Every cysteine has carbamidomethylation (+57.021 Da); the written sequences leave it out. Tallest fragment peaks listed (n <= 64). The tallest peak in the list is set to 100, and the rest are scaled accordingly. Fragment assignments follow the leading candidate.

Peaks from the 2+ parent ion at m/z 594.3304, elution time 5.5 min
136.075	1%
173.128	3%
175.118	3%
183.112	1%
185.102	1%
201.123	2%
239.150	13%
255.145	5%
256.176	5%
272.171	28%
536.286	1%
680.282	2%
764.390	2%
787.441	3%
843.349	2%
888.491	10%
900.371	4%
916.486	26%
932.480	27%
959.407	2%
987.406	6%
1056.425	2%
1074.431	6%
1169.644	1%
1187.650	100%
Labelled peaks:
136.075,imm. Y
173.128,int(SL-CO)
175.118,y1
183.112,int(SL-H2O)
201.123,int(SL)
239.150,b2-NH3
255.145,y2-NH3
256.176,b2
272.171,y2
536.286,y9-NH3++
764.390,y6
787.441,b7
888.491,a8
916.486,b8
932.480,y8
1187.650,prec
Top hit: VRPAYSLEPR (prob. 0.99)
Modifications: none
Monoisotopic mass: 1186.6459 Da
Precursor mass error: +0.3 ppm
Matched intensity: 90%
Cleavages seen: 5 of 9
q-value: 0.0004
Observed mass: 1186.646 Da

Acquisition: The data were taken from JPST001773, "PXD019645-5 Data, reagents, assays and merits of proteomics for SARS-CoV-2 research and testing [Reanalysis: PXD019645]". Cleaved with trypsin. Acquisition was done on Orbitrap Fusion Lumos.